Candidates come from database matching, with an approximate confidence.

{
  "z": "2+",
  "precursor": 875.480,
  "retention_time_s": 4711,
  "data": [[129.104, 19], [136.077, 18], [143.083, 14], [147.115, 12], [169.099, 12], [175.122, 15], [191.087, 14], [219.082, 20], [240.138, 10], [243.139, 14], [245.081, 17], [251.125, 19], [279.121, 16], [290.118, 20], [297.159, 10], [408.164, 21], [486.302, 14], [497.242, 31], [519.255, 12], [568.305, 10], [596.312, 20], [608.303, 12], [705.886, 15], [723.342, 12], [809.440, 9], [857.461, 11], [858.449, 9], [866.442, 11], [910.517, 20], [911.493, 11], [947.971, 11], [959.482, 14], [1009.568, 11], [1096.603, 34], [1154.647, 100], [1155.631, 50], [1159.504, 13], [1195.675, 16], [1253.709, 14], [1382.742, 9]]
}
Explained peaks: 175.122 y1 +R, 1154.647 y10, 1253.709 y11 +V, 169.099 b2 +PA, 240.138 b3 +A, 297.159 b4 +G, 497.242 b6 +AE, 596.312 b7 +V
Match: PAAGAEVPESVFLHLGR
Probability correct: 0.90
Calculated mass: 1748.9210 Da; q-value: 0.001; Taxon: Homo sapiens

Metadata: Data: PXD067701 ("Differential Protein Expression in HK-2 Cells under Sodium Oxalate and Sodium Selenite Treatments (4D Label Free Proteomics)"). The sample was prepared from Homo sapiens. The protease used was trypsin. Instrument used: Q Exactive. Fragmentation used: HCD.